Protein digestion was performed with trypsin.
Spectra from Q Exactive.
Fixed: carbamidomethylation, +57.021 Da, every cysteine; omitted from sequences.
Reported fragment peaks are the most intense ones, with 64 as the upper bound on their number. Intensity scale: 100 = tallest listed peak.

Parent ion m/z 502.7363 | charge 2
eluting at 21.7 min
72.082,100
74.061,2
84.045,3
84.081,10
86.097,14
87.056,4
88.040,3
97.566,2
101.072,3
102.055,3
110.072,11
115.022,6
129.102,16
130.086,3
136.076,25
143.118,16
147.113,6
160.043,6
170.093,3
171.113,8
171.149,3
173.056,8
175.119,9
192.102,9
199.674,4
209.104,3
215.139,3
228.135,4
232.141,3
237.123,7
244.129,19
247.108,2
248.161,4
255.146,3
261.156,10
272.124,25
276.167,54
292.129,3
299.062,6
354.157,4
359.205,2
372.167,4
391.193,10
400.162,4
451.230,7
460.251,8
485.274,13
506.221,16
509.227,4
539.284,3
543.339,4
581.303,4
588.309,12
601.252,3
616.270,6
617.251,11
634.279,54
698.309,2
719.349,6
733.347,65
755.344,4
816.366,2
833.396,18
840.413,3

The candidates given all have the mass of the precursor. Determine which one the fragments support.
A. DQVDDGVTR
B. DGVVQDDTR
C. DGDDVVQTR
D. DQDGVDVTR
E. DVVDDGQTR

B, which is DGVVQDDTR.

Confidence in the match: 99%
Assigned peaks:
- 72.082: immonium V
- 74.061: immonium T
- 84.045: immonium Q-NH3
- 88.040: a1
- 101.072: immonium Q
- 173.056: b2
- 175.119: y1
- 228.135: int. VQ
- 244.129: a3
- 272.124: b3
- 276.167: y2
- 391.193: y3
- 506.221: y4
- 616.270: y5-H2O
- 617.251: y5-NH3
- 634.279: y5
- 733.347: y6